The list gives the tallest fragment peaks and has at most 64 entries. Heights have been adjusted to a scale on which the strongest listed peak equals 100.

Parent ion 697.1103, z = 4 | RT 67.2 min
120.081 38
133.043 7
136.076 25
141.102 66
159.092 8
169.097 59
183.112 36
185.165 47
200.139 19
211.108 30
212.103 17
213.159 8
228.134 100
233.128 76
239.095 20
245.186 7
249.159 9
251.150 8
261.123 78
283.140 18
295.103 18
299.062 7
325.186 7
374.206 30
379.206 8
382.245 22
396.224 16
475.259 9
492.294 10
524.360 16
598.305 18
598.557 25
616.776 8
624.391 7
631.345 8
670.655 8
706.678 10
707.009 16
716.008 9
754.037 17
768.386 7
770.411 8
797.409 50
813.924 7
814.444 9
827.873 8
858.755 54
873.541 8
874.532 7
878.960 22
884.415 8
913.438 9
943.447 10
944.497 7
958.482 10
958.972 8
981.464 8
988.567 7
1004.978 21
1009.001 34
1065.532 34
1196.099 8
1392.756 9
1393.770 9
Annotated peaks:
y2+: 245.186
y3+: 382.245
y7+: 873.541
y8+: 988.567
y12+: 1392.756
y13++: 770.411
y16++: 958.482
y17++: 1009.001
y18++: 1065.532
y20+++: 797.409
b2+: 228.134
b3+: 325.186
b4+: 396.224
y4-H2O+: 492.294
b2-NH3+: 211.108
b5-H2O+: 475.259
a2+: 200.139
int(NPA): 283.140
int(PYL): 374.206
int(LQH): 379.206
imm F: 120.081
imm C(cam): 133.043
imm Y: 136.076
y12+ 13C: 1393.770
Peptide matches: {"INPAPYLTC(+57.02)ESFPHAVDHILQHLL": "99%"}
PTMs: carbamidomethylation on C9 | Formula: C128H193N33O35S | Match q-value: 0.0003 | Protein match: Haloacid dehalogenase-like hydrolase domain-containing protein 2 (HDHD2, Q3ZCH9) | Order not shown by the fragments: I1-N2, P5-Y6, C9-S11, P13-V16, H18-Q21

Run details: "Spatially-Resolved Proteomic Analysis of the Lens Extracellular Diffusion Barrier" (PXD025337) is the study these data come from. The sample was obtained from Bos taurus. Sample details: material: lens cortex (laser capture microdissected). Enzyme: trypsin. For these measurements the instrument was Q Exactive Plus and fragmentation was done by HCD.